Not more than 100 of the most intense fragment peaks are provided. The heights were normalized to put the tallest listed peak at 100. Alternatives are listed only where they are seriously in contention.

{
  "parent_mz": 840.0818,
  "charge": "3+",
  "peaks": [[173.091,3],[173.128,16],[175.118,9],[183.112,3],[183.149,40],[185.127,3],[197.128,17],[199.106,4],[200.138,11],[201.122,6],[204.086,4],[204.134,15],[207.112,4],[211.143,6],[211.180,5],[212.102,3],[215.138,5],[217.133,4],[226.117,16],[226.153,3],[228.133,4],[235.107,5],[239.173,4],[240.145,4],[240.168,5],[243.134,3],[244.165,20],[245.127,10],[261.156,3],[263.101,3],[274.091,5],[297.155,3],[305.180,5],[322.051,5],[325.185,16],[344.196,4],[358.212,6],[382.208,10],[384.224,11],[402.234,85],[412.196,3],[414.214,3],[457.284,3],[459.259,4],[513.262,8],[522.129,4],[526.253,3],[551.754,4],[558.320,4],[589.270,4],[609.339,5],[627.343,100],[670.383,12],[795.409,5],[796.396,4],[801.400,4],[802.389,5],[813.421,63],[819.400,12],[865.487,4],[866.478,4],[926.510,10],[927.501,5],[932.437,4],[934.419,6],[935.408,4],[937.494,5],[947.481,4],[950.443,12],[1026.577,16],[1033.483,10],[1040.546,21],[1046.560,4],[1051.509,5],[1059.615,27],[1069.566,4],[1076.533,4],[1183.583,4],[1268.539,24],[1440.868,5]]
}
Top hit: VPFLTC(+57.02)TMTC(+57.02)GPINIWPQPTGK [firm]
Molecular formula: C113H176N28O31S3
Monoisotopic mass: 2517.2218 Da
Precursor error: +0.7 ppm
Cleavages seen: 14 of 21
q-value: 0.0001
Labelled peaks: {"183.149": "internal PI-CO", "197.128": "b2", "199.106": "internal PT", "200.138": "internal IN-CO", "204.134": "y2", "211.143": "internal PI", "215.138": "internal LT", "217.133": "internal PF-CO", "226.117": "internal PQ", "228.133": "internal IN", "245.127": "internal PF", "261.156": "internal FL", "305.180": "y3", "325.185": "internal PIN", "344.196": "b3", "358.212": "internal PFL", "382.208": "internal GPIN", "384.224": "y4-H2O", "402.234": "y4", "412.196": "internal WPQ", "414.214": "internal NIW", "457.284": "b4", "459.259": "internal PFLT", "513.262": "y5-NH3", "558.320": "b5", "609.339": "y6-H2O", "627.343": "y6", "795.409": "y7-H2O", "796.396": "y7-NH3", "801.400": "b7-H2O", "813.421": "y7", "819.400": "b7", "926.510": "y8", "932.437": "b8-H2O", "950.443": "b8", "1033.483": "b9-H2O", "1040.546": "y9", "1268.539": "b11"}

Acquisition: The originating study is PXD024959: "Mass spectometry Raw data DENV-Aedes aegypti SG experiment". The study's record names Aedes aegypti and Dengue virus. The digest was prepared with trypsin.